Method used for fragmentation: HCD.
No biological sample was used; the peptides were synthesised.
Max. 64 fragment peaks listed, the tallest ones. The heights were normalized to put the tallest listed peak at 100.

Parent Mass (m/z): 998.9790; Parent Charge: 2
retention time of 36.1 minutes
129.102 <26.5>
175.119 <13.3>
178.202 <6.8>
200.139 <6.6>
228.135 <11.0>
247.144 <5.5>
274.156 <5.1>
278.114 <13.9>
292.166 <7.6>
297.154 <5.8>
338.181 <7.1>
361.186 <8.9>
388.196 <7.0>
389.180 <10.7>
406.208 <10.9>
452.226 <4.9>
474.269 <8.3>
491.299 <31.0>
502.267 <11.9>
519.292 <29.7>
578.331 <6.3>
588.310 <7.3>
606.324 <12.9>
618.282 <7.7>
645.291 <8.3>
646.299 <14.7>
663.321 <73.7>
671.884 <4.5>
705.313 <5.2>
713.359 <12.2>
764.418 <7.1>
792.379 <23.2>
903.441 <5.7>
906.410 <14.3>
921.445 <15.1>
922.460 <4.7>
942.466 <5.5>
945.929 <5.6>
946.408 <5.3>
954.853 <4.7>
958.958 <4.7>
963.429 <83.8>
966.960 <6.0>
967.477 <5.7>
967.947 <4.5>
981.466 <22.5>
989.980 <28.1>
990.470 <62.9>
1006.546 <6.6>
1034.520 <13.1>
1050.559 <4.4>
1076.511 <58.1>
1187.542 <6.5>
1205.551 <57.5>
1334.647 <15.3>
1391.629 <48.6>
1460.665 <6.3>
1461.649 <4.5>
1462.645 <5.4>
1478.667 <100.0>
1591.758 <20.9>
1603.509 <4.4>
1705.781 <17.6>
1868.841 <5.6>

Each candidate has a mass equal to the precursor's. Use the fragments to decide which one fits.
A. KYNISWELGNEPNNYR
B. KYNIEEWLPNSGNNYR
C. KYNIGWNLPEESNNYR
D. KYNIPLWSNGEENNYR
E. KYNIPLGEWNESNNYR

A (KYNISWELGNEPNNYR).

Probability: 99%
Matched peaks:
| m/z | ion |
|---|---|
| 175.119 | y1 |
| 338.181 | y2 |
| 452.226 | y3 |
| 663.321 | y5 |
| 906.410 | y7 |
| 963.429 | y8 |
| 1076.511 | y9 |
| 1205.551 | y10 |
| 1391.629 | y11 |
| 1478.667 | y12 |
| 1591.758 | y13 |
| 1705.781 | y14 |
| 1868.841 | y15 |
| 292.166 | b2 |
| 406.208 | b3 |
| 519.292 | b4 |
| 606.324 | b5 |
| 921.445 | b7 |
| 1034.520 | b8 |
| 1334.647 | b11 |
| 646.299 | y5-NH3 |
| 946.408 | y8-NH3 |
| 1187.542 | y10-H2O |
| 1460.665 | y12-H2O |
| 1461.649 | y12-NH3 |
| 274.156 | b2-H2O |
| 388.196 | b3-H2O |
| 389.180 | b3-NH3 |
| 502.267 | b4-NH3 |
| 588.310 | b5-H2O |
| 903.441 | b7-H2O |
| 491.299 | a4 |
| 578.331 | a5 |
| 989.980 | p-H2O 2+ |
| 990.470 | p-NH3 2+ |
| 200.139 | NI-CO internal |
| 228.135 | NI internal |
| 278.114 | YN internal |
| 1462.645 | y12-NH3 M+1 |